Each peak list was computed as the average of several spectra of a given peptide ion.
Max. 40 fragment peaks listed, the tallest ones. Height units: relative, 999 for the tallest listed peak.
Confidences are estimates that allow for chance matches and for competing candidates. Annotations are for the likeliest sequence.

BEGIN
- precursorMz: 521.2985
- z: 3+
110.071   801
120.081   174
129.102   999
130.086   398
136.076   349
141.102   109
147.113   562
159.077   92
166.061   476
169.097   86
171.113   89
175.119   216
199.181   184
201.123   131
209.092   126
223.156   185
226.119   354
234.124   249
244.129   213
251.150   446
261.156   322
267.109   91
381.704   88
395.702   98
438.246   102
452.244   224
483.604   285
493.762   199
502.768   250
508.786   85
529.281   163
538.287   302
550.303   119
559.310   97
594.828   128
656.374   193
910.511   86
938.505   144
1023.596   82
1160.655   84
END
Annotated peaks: y1 147.113, y2 261.156, y12++ 656.374, y13+++ 483.604, b2 251.150, b8++ 452.244, b9++ 508.786, b10++ 559.310, b11++ 594.828, y1-H2O 129.102, y1-NH3 130.086, y2-NH3 244.129, b10-H2O++ 550.303, a2 223.156, HE internal 267.109, Imm-H 110.071
Candidate sequences:
1. IHENRPGVLTALNK, firm
Chemical formula: C68H116N22O20; Share of listed intensity explained: 55%; Protein's organism: Escherichia coli; Residues the ladder does not order: E3-V8

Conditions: Organism of origin: Escherichia coli. Fragmentation | HCD.